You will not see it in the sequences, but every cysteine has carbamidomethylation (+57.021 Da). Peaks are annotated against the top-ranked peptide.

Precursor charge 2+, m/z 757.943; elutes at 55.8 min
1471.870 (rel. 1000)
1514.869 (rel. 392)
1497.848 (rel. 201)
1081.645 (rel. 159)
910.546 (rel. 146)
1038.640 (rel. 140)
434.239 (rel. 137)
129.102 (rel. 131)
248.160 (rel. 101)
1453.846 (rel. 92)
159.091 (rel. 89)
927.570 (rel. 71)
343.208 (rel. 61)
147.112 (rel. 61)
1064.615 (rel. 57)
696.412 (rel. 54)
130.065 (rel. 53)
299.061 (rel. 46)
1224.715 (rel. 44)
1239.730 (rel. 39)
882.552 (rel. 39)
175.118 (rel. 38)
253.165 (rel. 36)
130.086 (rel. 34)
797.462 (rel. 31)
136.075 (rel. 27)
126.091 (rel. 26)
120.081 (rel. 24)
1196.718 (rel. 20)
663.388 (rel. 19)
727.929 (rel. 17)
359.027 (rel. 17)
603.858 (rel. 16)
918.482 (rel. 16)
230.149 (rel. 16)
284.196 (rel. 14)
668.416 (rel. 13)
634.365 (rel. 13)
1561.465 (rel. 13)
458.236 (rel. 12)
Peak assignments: y1 147.11, y2 248.16, y3 434.24, b6 696.41, b7 797.46, b8 910.55, b9 1081.65, b10²⁺ 634.37, y1-H2O 129.10, y1-NH3 130.09, y2-H2O 230.15, b9-NH3 1064.62, a6 668.42, a8 882.55, precursor 1514.87, immonium W 159.09
Assignment: VNRLNVTLK(carb)WTK 90%
Mods: carbamylation on K9; Monoisotopic mass: 1513.8729 Da; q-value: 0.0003; Protein: Titin (Ttn, A2ASS6); Location: 14546-14557; Protein's organism: Mus musculus; Residues whose order the peaks leave open: V1-V6

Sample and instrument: The sample material stems from Mus musculus. The study asks how reduced PABPN1 levels cause muscle wasting by comparing proteome and acetylome of mouse muscles expressing shRNA against PABPN1 with control muscles. Acetylated peptides were enriched with anti-acetyl-lysine beads and analysed alongside total proteomes. Sample conditions: genotype: PABPN1 knockdown (shRNA); extract: acetyl-lysine peptide enrichment. Digestion was done with trypsin. Instrument | Q Exactive.